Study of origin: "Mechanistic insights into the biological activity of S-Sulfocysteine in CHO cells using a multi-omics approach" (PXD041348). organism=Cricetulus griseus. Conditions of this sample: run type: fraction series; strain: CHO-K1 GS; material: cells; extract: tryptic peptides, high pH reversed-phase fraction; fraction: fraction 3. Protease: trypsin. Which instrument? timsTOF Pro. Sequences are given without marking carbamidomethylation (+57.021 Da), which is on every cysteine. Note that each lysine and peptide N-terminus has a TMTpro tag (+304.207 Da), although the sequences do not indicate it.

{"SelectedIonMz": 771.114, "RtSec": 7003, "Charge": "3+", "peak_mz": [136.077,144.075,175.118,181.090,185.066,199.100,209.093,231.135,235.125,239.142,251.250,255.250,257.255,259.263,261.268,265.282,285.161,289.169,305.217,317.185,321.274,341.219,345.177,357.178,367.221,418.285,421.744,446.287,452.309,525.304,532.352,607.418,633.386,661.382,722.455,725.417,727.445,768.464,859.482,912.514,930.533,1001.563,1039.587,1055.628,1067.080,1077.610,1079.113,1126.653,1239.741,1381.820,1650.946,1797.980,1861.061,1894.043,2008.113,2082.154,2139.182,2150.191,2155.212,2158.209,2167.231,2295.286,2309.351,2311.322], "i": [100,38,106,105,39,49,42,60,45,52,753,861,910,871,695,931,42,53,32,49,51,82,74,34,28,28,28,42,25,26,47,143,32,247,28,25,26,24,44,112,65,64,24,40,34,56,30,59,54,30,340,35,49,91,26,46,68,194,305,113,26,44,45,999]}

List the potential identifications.
INEPTAAAIAYGLDKR (confidence 99%)

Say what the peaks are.
m/z 2311.322: precursor
m/z 1650.946: y13
m/z 661.382: b3
m/z 607.418: y2
m/z 912.514: b6-H2O
m/z 175.118: y1
m/z 136.077: imm(Y)
m/z 1894.043: y15
m/z 930.533: b6
m/z 1001.563: b7
m/z 1126.653: y7
m/z 1239.741: y8
m/z 532.352: b2
m/z 859.482: b5
m/z 1055.628: y6
m/z 305.217: intact tag
m/z 633.386: a3
m/z 1381.820: y10
m/z 722.455: y3

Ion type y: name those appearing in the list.
y1, y2, y3, y6, y7, y8, y10, y13 and y15.

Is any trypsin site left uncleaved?
Cleavage did not occur after K15; the total is 1.